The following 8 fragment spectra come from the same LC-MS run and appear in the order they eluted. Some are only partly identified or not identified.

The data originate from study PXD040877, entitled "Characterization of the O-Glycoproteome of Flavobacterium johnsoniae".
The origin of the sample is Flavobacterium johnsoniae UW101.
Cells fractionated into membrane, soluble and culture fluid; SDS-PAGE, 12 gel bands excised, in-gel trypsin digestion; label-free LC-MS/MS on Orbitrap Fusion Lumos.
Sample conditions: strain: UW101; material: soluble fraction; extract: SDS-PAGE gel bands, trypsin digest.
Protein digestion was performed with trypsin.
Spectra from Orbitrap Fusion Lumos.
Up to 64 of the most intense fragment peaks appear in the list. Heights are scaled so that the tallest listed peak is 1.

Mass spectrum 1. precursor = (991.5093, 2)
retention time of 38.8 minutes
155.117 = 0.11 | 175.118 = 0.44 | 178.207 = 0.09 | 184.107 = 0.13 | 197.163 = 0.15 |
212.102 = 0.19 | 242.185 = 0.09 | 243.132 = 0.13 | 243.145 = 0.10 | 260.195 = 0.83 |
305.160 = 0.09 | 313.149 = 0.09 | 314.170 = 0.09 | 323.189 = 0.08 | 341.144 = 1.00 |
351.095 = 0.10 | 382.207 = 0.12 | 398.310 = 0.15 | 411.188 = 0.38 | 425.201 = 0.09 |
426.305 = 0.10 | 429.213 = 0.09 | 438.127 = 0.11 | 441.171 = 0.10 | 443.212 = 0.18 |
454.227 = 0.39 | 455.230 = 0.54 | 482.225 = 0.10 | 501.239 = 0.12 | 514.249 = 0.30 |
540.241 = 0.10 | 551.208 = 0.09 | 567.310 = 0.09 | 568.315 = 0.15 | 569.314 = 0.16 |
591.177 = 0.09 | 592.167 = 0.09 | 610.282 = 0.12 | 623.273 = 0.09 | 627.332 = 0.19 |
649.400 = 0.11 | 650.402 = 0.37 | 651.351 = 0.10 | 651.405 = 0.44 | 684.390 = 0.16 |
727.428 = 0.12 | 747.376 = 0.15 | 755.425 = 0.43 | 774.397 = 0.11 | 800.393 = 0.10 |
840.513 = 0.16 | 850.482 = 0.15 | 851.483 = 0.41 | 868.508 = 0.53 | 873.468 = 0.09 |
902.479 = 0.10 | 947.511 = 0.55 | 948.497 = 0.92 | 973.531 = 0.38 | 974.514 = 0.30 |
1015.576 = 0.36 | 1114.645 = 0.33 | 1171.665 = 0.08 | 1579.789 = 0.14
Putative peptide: KIALEEAIFVGNSAGAC[Trioxidation]IK
P(correct): 40%
Fragment matches: b2 = 242.185, y2 = 260.195, internal-ALE = 314.170, internal-AGAC[Trioxidation] = 351.095, a4 = 398.310, y3 = 411.188, b4 = 426.305, internal-ALEE = 443.212, y4 = 482.225, y6 = 610.282, b6 = 684.390, a7 = 727.428, b7 = 755.425, a8 = 840.513, b8-NH3 = 851.483, b8 = 868.508, b9 = 1015.576, b10 = 1114.645, b11 = 1171.665

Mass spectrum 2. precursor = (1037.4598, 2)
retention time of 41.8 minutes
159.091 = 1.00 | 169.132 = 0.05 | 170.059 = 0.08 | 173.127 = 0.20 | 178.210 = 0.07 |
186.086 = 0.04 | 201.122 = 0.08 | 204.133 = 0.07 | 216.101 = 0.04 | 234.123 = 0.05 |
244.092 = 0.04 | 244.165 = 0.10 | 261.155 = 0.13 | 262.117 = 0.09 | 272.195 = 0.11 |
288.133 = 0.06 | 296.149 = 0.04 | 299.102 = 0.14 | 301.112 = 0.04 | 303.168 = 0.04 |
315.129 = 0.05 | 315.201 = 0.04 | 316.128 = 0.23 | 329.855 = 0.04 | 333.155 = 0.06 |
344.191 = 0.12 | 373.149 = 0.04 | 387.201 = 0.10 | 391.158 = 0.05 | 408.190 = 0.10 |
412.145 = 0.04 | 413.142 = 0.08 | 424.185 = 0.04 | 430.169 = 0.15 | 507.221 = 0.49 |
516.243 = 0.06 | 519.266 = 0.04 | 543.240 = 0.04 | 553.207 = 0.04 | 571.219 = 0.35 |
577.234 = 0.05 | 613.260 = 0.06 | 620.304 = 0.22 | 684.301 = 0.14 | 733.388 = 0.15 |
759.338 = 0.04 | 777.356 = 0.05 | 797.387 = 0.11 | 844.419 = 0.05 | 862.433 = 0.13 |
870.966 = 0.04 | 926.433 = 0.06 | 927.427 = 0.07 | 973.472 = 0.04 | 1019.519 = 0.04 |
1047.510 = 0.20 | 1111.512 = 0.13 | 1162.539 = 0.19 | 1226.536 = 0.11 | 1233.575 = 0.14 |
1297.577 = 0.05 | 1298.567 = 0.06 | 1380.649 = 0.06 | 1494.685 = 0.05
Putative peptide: SIWENFADGQELIM[Dioxidation]M[Oxidation]GGK
P(correct): 90%
Share of listed intensity explained: 80%; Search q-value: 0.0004
Fragment matches: W immonium = 159.091, a2 = 173.127, internal-GQ = 186.086, b2 = 201.122, y2 = 204.133, internal-NF-CO = 234.123, internal-EN = 244.092, y3 = 261.155, internal-NF = 262.117, internal-WE-CO = 288.133, internal-DGQ = 301.112, internal-GQE = 315.129, internal-WE = 316.128, internal-NFA = 333.155, y4-CH4SO = 344.191, b3 = 387.201, y4-NH3 = 391.158, y4 = 408.190, internal-WEN = 430.169, y5-CH4SO = 507.221, b4 = 516.243, y5 = 571.219, internal-WENF = 577.234, b5-NH3 = 613.260, y6-CH4SO = 620.304, y6 = 684.301, y7-CH4SO = 733.388, b6-H2O = 759.338, b6 = 777.356, y7 = 797.387, y8-CH4SO = 862.433, y8 = 926.433, y10-CH4SO = 1047.510, y10 = 1111.512, y11-CH4SO = 1162.539, y11 = 1226.536, y12-CH4SO = 1233.575, y12 = 1297.577, y13-CH4SO = 1380.649, y14-CH4SO = 1494.685

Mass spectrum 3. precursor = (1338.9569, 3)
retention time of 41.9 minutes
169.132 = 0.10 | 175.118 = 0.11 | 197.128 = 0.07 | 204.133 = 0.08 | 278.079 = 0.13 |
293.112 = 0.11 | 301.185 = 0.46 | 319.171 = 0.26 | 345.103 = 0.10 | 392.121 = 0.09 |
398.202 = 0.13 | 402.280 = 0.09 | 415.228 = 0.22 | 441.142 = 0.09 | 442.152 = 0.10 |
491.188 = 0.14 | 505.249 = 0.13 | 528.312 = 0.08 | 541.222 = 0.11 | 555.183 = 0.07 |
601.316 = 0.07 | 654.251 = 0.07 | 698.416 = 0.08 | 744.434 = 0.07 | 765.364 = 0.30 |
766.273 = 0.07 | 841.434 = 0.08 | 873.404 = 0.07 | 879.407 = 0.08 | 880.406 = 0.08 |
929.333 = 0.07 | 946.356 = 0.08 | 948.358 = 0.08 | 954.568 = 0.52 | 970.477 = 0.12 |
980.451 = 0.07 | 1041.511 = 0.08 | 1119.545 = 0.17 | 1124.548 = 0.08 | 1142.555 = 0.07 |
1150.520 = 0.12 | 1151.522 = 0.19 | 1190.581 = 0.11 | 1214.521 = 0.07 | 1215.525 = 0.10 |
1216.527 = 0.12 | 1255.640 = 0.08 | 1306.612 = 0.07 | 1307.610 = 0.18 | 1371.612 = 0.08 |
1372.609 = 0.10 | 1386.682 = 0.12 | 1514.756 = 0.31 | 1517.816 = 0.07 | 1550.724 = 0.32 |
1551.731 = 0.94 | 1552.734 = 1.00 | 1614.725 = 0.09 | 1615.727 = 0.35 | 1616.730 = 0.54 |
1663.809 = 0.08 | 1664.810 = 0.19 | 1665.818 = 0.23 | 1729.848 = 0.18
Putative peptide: DNDPVIFMESEQMYGDKGEVPDGEYTIPLGVADVKR at M+1
P(correct): 60%
Fragment matches: y1 = 175.118, b3 = 345.103, y3 = 402.280, b4 = 442.152, b5 = 541.222, y7 = 744.434, y9 = 954.568, y14 = 1517.816

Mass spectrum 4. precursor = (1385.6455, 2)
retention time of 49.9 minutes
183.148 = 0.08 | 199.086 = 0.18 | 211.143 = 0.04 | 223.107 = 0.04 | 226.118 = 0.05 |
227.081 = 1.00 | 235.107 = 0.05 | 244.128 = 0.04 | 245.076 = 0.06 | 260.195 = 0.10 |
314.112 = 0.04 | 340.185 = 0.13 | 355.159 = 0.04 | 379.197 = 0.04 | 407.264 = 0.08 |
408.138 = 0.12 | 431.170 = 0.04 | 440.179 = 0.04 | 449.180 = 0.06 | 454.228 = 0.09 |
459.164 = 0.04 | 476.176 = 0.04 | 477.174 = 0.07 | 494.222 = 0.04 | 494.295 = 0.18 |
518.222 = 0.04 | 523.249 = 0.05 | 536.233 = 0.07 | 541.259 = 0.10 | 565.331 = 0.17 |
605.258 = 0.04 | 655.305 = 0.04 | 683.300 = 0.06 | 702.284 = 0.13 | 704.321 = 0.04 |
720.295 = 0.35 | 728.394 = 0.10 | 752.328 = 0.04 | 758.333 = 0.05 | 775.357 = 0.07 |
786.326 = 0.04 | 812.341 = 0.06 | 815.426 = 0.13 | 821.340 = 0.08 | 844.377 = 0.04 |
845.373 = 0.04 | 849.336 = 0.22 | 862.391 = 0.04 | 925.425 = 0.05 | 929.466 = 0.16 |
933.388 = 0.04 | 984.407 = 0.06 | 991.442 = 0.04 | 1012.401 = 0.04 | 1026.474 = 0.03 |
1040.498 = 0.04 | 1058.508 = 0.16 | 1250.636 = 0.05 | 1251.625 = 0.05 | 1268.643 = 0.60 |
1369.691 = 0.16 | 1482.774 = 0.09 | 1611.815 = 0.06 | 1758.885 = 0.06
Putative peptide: not identified

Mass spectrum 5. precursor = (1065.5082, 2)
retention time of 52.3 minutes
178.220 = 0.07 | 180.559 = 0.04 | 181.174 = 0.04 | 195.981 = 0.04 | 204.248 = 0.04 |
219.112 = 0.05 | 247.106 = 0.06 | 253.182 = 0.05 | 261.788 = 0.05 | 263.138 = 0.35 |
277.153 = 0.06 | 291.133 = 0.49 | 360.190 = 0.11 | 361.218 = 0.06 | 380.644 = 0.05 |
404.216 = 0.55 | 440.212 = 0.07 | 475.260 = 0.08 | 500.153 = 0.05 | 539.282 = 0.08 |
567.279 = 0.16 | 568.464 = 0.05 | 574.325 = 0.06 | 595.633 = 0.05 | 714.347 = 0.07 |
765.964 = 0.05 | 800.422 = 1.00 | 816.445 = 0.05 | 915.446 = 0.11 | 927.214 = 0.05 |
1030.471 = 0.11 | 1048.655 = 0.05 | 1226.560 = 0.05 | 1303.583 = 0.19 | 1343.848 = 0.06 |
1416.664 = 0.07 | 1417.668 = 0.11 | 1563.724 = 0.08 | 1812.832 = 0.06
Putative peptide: [Delta:H(2)C(2)]-TYLYFIC[Carbamidomethyl]IDDPEVNVSR
P(correct): 85%
Share of listed intensity explained: 77%; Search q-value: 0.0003
Fragment matches: a2 = 263.138, internal-YL = 277.153, b2 = 291.133, y3 = 361.218, b3 = 404.216, internal-YLY = 440.212, y4 = 475.260, a4 = 539.282, b4 = 567.279, y5 = 574.325, b5 = 714.347, y7 = 800.422, y8 = 915.446, y9 = 1030.471, y11 = 1303.583, y12 = 1416.664, y12+i = 1417.668, y13 = 1563.724

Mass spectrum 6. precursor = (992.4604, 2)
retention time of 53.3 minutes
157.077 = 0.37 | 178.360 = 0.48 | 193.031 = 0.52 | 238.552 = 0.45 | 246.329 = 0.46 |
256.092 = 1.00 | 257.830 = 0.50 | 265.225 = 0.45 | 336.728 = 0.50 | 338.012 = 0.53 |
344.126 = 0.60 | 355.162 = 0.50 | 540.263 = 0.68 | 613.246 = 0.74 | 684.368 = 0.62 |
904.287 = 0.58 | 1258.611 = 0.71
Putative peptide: [Delta:H(2)C(2)]-NDVEEIVSQYVSDFGTR
P(correct): 40%
Fragment matches: b2 = 256.092, b3 = 355.162, b5 = 613.246, y11 = 1258.611

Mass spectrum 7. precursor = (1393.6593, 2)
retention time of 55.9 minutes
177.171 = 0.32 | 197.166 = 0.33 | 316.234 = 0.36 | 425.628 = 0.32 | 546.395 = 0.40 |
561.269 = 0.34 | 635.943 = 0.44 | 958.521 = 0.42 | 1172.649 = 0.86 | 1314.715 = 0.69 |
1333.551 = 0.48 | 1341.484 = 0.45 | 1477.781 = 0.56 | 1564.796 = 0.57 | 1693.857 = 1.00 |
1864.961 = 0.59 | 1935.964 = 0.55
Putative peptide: TVGDMSC[Carbamidomethyl]TAAVESYAATIEEVVGEIR[Dimethyl]
P(correct): 40%
Fragment matches: y2 = 316.234, y8 = 958.521, y10 = 1172.649, y12 = 1314.715, y13 = 1477.781, y14 = 1564.796, y15 = 1693.857

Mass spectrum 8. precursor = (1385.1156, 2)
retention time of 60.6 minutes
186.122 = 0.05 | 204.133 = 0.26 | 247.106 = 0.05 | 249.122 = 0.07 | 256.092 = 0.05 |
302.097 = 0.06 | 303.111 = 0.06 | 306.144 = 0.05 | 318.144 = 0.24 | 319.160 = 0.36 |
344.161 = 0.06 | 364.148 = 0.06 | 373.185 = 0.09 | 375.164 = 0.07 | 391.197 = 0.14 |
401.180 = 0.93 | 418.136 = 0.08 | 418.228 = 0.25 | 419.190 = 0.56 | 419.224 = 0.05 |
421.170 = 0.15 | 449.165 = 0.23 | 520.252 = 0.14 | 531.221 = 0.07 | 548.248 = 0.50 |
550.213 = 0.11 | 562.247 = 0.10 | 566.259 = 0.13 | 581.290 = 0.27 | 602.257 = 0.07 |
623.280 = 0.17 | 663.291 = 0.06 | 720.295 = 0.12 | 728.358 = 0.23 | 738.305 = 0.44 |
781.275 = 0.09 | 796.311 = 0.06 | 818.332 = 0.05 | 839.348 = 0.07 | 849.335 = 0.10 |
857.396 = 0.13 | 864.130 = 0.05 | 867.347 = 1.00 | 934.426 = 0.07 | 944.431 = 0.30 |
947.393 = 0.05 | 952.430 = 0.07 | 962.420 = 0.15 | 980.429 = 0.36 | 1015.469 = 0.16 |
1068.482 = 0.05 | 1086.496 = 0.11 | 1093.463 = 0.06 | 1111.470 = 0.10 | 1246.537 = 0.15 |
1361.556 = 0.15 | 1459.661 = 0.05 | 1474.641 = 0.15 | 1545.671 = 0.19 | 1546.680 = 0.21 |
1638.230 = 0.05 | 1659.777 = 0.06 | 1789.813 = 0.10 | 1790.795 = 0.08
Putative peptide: [Delta:H(2)C(2)]-AGYTFGDEIMIALDC[Carbamidomethyl]AASEFYVDGK
P(correct): 90%
Share of listed intensity explained: 85%; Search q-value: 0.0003
Fragment matches: y2-H2O = 186.122, y2 = 204.133, internal-TF = 249.122, internal-GDE = 302.097, internal-C[Carbamidomethyl]AA = 303.111, internal-TFG = 306.144, b3 = 318.144, y3 = 319.160, internal-SEF = 364.148, a4 = 391.197, b4-H2O = 401.180, internal-DC[Carbamidomethyl]AA = 418.136, y4 = 418.228, b4 = 419.190, internal-TFGD = 421.170, internal-FGDE = 449.165, b5-H2O = 548.248, b5 = 566.259, y5 = 581.290, b6 = 623.280, b7-H2O = 720.295, y6 = 728.358, b7 = 738.305, a8 = 839.348, b8-H2O = 849.335, y7 = 857.396, b8 = 867.347, y8 = 944.431, a9 = 952.430, b9-H2O = 962.420, b9 = 980.429, y9 = 1015.469, y10 = 1086.496, b10-H2O = 1093.463, b10 = 1111.470, y11 = 1246.537, y12 = 1361.556, y13 = 1474.641, y14 = 1545.671, y14+i = 1546.680, y16 = 1789.813